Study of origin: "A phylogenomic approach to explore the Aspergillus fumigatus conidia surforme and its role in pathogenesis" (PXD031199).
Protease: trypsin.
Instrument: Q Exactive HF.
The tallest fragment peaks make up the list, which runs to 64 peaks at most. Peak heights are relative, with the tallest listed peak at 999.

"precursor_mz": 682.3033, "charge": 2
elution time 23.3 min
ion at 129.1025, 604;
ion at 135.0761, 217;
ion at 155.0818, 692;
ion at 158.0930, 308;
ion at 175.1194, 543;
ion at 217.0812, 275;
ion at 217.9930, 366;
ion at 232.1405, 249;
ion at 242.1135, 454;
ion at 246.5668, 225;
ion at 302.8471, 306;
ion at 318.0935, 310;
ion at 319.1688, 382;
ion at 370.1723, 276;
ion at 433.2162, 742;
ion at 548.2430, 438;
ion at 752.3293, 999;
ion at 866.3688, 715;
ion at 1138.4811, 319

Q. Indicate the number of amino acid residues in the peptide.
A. Number of residues: 14.

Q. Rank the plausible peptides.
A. GAPGSQNGFDNSGR (prob. 0.99)

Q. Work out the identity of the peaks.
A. y7 752.3293 | y4 433.2162 | y8 866.3688 | internal PG 155.0818 | y1 175.1194 | internal PGS 242.1135 | y5 548.2430 | y3 319.1688 | y11 1138.4811 | y1-NH3 158.0930 | b5 370.1723 | y2 232.1405

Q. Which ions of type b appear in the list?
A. b5.